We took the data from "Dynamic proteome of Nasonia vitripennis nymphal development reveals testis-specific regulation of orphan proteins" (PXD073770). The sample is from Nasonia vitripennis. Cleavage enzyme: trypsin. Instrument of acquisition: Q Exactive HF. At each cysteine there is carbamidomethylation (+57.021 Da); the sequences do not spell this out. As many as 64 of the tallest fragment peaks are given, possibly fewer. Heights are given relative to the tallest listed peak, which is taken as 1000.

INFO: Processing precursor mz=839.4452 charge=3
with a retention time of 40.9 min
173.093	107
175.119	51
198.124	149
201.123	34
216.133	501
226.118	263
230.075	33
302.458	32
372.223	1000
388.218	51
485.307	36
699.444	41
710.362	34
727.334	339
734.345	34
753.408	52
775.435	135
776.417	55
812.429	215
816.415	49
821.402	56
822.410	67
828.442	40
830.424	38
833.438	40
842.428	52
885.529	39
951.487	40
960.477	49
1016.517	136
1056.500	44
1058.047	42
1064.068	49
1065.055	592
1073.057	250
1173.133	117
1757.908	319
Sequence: TASKPIEDTKETSDKWTLIPQK [high, 90%]
Modifications: none; Elemental formula: C111H182N28O38; Calculated monoisotopic mass: 2515.3170 Da; Mass error: -1.3 ppm; Explained intensity: 66%; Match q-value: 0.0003; From protein: Serpin domain-containing protein (A0A7M7QHV4); Species: Nasonia vitripennis
Peak labels: {"372.22": "y3+", "485.31": "y4+", "699.44": "y6+", "885.53": "y7+", "1065.06": "y18++", "173.09": "b2+", "388.22": "b4+", "842.43": "b8+", "816.42": "b15++", "1016.52": "b18++", "1073.06": "b19++", "951.49": "y16-NH3++", "710.36": "b7-NH3+", "1064.07": "b19-H2O++", "833.44": "p-H2O+++", "198.12": "int PQ-CO", "216.13": "int SK", "226.12": "int PQ"}